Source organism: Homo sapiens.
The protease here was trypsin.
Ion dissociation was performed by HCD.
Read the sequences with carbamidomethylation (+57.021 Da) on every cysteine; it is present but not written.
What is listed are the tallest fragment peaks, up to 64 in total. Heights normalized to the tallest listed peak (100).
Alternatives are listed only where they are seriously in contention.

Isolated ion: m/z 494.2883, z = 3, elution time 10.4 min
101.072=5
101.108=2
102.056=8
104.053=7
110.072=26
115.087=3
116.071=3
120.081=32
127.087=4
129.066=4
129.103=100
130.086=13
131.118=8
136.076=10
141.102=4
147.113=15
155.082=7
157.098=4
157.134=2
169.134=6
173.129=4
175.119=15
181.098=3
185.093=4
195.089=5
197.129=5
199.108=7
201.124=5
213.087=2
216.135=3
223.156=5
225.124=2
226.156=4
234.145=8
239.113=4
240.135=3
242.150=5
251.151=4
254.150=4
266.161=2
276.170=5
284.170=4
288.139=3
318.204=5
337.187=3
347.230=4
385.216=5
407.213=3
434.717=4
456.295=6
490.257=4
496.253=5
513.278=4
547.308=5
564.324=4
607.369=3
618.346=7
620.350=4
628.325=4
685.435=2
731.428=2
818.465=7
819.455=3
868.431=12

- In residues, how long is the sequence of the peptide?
  Number of residues: 14.

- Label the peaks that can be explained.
  147.113,y1
234.145,y2
347.230,y3
547.308,y5
618.346,y6
731.428,y7
818.465,y8
620.350,y12 2+
242.150,b2
564.324,b5
129.103,y1-H2O
130.086,y1-NH3
216.135,y2-H2O
225.124,b2-NH3
101.072,immonium Q
101.108,immonium K
102.056,immonium E
110.072,immonium H

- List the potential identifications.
  LQKGHVSLAAELSK
Confidence: 99%

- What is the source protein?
  E3 SUMO-protein ligase RanBP2 (RANBP2, P49792), residues 3047 to 3060.

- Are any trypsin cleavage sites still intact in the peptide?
  Number missed: 1, directly after K3.

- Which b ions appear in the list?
  b2 and b5.

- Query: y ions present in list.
  y1, y2, y3, y5, y6, y7, y8 and y12.